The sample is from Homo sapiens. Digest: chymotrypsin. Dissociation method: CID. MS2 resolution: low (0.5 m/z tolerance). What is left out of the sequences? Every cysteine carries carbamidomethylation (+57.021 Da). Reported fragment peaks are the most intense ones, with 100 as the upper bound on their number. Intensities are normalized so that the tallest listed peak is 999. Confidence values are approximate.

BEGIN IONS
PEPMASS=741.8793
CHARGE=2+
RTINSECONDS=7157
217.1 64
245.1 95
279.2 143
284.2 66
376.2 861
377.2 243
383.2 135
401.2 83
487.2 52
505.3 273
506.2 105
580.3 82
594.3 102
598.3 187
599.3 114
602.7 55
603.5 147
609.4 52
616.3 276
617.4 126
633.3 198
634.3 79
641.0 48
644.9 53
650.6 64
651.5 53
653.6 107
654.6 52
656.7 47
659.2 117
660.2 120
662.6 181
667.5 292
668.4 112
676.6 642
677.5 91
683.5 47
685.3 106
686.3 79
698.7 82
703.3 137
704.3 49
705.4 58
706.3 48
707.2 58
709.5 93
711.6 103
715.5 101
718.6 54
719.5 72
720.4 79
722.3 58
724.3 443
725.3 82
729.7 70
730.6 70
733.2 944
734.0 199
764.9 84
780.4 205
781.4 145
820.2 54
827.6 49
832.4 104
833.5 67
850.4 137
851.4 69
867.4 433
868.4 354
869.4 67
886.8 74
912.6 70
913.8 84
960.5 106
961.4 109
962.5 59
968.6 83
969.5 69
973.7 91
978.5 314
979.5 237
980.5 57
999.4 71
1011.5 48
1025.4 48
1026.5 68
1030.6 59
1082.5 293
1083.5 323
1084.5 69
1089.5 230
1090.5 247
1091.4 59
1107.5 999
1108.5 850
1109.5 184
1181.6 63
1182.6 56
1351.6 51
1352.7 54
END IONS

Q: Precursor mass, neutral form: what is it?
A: That works out to 1481.744 Da: (m/z − 1.00728) × 2.

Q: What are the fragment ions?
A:
| m/z | ion |
|---|---|
| 279.2 | y2 |
| 376.2 | y3 |
| 505.3 | y4 |
| 633.3 | y5 |
| 780.4 | y6 |
| 867.4 | y7 |
| 968.6 | y8 |
| 1025.4 | y9 |
| 1082.5 | y10 |
| 1181.6 | y11 |
| 401.2 | b4 |
| 616.3 | b7 |
| 703.3 | b8 |
| 850.4 | b9 |
| 978.5 | b10 |
| 1107.5 | b11 |
| 1351.6 | b13 |
| 284.2 | b3-H2O |
| 383.2 | b4-H2O |
| 598.3 | b7-H2O |
| 685.3 | b8-H2O |
| 832.4 | b9-H2O |
| 960.5 | b10-H2O |
| 961.4 | b10-NH3 |
| 1089.5 | b11-H2O |
| 1090.5 | b11-NH3 |
| 733.2 | parent-H2O²⁺ |
| 377.2 | y3 M+1 |
| 506.2 | y4 M+1 |
| 617.4 | b7 M+1 |
| 634.3 | y5 M+1 |
| 704.3 | b8 M+1 |
| 833.5 | b9-H2O M+1 |
| 851.4 | b9 M+1 |
| 962.5 | b10-NH3 M+1 |
| 979.5 | b10 M+1 |
| 1091.4 | b11-NH3 M+1 |
| 1108.5 | b11 M+1 |
| 1182.6 | y11 M+1 |
| 1352.7 | b13 M+1 |

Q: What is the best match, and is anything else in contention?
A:
  VTTVGGTSFQEPFL [very strong, 99%]

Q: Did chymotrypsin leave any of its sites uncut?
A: 2 missed, following F9 and F13.

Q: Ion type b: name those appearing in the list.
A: b4, b7, b8, b9, b10, b11 and b13.

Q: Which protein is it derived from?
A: Tripeptidyl-peptidase 1 (TPP1, O14773), residues 385 to 398.

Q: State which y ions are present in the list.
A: y2, y3, y4, y5, y6, y7, y8, y9, y10 and y11.